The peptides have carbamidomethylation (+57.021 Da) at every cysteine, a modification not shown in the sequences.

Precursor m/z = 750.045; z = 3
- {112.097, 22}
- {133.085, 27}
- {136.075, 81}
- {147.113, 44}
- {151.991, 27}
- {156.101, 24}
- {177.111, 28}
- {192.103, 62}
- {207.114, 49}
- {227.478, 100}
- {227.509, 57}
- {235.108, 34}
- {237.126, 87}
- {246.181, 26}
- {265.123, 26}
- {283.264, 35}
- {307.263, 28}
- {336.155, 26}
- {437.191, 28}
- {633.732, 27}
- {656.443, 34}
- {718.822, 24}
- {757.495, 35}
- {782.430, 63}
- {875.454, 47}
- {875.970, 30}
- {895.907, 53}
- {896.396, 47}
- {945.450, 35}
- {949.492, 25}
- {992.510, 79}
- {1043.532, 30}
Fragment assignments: [(147.113, "y1 +K"), (246.181, "y2 +V"), (782.430, "y16^2"), (875.454, "y18^2 +AD"), (992.510, "y20^2 +SF"), (237.126, "a2"), (336.155, "int(TSF)"), (136.075, "imm Y")]
Ranked matches: {"YTSFADAASQADGLALIGVLVK + a potassium ion in place of a proton (+37.956 Da) (site open)": "25%", "none of these": "75%"}

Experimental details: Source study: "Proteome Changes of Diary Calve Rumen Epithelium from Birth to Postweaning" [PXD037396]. Sampled organism(s): Bos taurus. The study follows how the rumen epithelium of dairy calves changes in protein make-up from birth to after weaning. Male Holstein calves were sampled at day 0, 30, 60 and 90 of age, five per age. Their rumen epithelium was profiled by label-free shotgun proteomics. The sample: strain: Holstein; material: rumen epithelium. Proteins were digested with trypsin. Fragmentation: HCD; instrument: Q Exactive HF.